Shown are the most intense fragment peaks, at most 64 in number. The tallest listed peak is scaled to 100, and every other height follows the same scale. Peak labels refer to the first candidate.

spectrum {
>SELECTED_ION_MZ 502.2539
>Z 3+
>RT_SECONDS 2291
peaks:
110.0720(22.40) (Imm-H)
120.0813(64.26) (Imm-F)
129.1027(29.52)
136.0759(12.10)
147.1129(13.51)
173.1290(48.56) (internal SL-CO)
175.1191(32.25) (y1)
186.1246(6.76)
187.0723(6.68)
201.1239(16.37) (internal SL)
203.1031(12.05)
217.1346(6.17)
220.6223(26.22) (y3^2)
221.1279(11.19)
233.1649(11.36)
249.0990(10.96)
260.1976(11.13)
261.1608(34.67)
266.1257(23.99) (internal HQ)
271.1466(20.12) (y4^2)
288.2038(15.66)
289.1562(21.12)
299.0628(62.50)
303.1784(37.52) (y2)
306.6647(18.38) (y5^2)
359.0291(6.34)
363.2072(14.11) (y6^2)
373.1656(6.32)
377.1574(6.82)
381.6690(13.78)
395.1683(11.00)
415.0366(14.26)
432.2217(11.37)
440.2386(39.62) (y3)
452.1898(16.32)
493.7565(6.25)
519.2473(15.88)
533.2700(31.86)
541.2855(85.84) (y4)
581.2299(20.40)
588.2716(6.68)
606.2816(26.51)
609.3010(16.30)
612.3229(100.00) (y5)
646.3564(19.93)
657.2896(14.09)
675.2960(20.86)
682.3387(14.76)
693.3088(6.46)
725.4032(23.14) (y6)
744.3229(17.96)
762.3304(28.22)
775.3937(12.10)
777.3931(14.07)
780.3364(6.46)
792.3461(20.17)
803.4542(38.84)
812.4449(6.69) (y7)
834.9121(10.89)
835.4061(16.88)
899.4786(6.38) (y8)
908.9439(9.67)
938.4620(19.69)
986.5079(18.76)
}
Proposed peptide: [+43.0058]-VFSQTSSLATHQR
Assignment confidence: 90%
Monoisotopic mass: 1503.7430 Da; Intensity explained: 43%; Measured neutral mass: 1503.740 Da; Residues the ladder does not order: V1-T5

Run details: This sample is of Homo sapiens origin. Enzymatic digestion was performed using trypsin. The fragments were produced by HCD.